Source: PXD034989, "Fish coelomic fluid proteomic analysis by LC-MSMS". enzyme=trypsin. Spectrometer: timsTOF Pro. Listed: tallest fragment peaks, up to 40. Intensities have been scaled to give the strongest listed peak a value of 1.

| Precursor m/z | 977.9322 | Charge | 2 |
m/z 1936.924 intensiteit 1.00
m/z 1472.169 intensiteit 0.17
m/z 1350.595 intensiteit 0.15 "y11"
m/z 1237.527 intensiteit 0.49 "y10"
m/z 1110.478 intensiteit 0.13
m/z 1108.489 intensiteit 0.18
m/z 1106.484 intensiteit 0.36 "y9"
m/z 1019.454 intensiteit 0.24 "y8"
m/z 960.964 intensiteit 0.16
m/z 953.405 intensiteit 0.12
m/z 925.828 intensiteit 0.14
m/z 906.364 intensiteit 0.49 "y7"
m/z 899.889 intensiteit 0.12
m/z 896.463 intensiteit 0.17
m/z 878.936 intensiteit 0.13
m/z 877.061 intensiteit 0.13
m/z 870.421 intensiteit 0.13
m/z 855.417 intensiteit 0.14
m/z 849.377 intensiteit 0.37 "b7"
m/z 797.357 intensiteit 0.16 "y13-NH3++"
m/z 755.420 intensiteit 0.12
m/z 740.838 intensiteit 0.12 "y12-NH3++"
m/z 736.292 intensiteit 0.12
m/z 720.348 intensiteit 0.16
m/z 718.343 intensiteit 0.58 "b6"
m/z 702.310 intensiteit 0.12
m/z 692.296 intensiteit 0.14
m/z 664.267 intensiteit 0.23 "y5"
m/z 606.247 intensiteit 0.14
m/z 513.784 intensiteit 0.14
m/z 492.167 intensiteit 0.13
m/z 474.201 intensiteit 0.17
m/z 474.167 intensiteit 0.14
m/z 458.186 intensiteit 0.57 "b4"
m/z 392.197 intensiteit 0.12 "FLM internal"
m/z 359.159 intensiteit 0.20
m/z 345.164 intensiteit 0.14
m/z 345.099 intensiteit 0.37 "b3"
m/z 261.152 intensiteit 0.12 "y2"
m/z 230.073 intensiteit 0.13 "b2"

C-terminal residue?
Lysine [K].

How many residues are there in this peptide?
The peptide has 16 residues.

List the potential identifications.
1. NDDIFLMSLNQDC(+57.02)QNK, probability 99%

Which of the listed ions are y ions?
y2, y5, y7, y8, y9, y10 and y11.

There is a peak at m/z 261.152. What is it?
Assignment for m/z 261.152: y2, i.e. the last 2 residues (NK), charge 1+.